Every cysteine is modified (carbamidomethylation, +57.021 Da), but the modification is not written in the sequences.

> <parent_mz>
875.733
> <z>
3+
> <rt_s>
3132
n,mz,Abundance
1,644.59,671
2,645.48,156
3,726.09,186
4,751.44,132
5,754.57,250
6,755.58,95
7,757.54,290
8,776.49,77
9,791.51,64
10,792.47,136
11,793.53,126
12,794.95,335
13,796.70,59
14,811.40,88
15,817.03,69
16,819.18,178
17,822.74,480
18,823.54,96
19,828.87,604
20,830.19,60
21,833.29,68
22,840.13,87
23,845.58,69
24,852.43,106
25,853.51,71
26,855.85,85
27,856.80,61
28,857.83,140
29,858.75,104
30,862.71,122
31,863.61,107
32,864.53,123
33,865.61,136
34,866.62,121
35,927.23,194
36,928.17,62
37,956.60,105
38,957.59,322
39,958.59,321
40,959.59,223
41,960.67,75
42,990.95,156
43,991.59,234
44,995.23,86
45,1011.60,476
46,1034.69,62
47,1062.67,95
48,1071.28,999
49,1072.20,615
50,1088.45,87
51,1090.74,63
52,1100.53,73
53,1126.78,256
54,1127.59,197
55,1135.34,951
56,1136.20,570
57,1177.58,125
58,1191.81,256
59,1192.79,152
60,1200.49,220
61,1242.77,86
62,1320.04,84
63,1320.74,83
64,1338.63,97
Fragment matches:
y7+	1034.69
y9++	644.59
y10++	726.09
y11++	754.57
y12++	819.18
y13++	862.71
y14++	927.23
y15++	990.95
y16++	1071.28
y17++	1135.34
y18++	1191.81
y18+++	794.95
y19+++	828.87
b12+	1338.63
b14++	796.70
b10-H2O+	1100.53
Matches:
1) AATLQCQESEGYPRPYYSWYR | firm
Mods: only the fixed ones; Molecular formula: C118H165N31O36S; Calculated mass: 2624.1754 Da; Matched intensity: 40%; Taxon: Rattus norvegicus; Order not fixed by the main ion series: P13-R14, P15-R21

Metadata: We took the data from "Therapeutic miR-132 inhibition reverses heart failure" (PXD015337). The material is from Rattus norvegicus. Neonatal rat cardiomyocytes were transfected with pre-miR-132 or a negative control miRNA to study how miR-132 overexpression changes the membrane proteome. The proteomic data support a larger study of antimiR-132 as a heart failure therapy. The sample: material: neonatal rat cardiomyocytes, membrane protein fraction. Peptides were generated by digestion with trypsin. Instrument used: Orbitrap Fusion Lumos. Expect fragment mass errors of up to 0.5 m/z.